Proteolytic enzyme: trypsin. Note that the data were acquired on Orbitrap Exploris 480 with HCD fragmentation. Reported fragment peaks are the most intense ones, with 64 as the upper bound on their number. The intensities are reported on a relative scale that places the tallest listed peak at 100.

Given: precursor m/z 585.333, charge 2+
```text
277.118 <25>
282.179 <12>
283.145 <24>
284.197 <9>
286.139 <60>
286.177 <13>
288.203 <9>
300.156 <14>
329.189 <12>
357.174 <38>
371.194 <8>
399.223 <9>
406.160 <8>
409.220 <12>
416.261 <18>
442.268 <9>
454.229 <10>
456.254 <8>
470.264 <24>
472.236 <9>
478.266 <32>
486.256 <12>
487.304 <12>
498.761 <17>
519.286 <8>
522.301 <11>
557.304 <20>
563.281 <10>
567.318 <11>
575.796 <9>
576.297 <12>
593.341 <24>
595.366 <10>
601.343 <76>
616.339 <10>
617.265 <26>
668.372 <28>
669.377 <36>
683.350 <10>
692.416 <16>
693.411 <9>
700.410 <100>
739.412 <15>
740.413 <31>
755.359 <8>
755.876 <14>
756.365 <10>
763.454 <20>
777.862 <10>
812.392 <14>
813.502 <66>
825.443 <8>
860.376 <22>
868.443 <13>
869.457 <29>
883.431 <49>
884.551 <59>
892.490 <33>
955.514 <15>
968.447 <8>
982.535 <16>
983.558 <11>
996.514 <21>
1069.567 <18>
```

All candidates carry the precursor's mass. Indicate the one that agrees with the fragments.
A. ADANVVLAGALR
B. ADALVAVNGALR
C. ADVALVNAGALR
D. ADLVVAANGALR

C (ADVALVNAGALR). Series b and y, matched ions: 3 for A, 5 for B, 9 for C and 5 for D.

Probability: 0.99
Assigned peaks: {"284.197": "int VAL", "286.139": "b3", "288.203": "y2", "357.174": "b4", "399.223": "int DVAL", "416.261": "y4", "442.268": "a5", "470.264": "b5", "487.304": "y5", "601.343": "y6", "700.410": "y7", "813.502": "y8"}